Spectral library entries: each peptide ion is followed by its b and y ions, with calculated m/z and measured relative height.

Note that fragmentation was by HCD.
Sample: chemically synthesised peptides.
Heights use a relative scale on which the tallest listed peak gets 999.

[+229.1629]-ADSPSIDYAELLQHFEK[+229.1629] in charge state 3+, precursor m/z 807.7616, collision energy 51
301.21 = 240 b1
376.28 = 410 y1
416.23 = 999 b2
503.27 = 609 b3
505.32 = 260 y2
600.32 = 40 b4
652.39 = 250 y3
687.35 = 589 b5
789.45 = 50 y4
800.44 = 90 b6
885.45 = 20 b14^2
915.46 = 739 b7
1078.53 = 60 b8
1149.56 = 30 b9
1278.61 = 20 b10

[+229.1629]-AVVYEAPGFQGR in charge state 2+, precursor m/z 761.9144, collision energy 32
175.12 = 240 y1
232.14 = 70 y2
301.21 = 879 b1
331.17 = 20 y6^2
360.20 = 50 y3
400.28 = 999 b2
431.21 = 20 y8^2
499.34 = 749 b3
507.27 = 30 y4
564.29 = 40 y5
661.34 = 519 y6
662.41 = 340 b4
732.38 = 849 y7
791.45 = 869 b5
861.42 = 280 y8
862.49 = 769 b6
959.54 = 20 b7
1016.56 = 140 b8
1024.48 = 769 y9
1123.55 = 749 y10
1163.63 = 80 b9
1222.62 = 539 y11
1291.69 = 30 b10

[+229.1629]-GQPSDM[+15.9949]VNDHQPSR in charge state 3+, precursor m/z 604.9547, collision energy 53
175.12 = 330 y1
262.15 = 40 y2
287.19 = 390 b1
359.20 = 460 y3
415.25 = 999 b2
487.26 = 110 y4
512.30 = 10 b3
599.34 = 70 b4
624.32 = 230 y5
714.36 = 480 b5
739.35 = 30 y6
853.39 = 30 y7
861.40 = 20 b6

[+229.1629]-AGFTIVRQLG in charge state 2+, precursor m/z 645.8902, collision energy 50
189.12 = 20 y2
301.21 = 250 b1
317.18 = 20 y3
358.23 = 330 b2
473.28 = 80 y4
505.30 = 649 b3
572.35 = 50 y5
606.34 = 999 b4
685.44 = 40 y6
719.43 = 320 b5
786.48 = 30 y7
818.50 = 100 b6
990.57 = 40 y9

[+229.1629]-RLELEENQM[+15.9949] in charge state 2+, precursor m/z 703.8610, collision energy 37
166.05 = 380 y1
294.11 = 60 y2
371.24 = 80 b4^2
386.27 = 210 b1
435.77 = 679 b5^2
499.36 = 70 b2
500.29 = 769 b6^2
557.31 = 999 b7^2
621.34 = 749 b8^2
628.40 = 440 b3
741.48 = 200 b4
870.52 = 539 b5
999.57 = 589 b6
1113.61 = 859 b7
1241.67 = 130 b8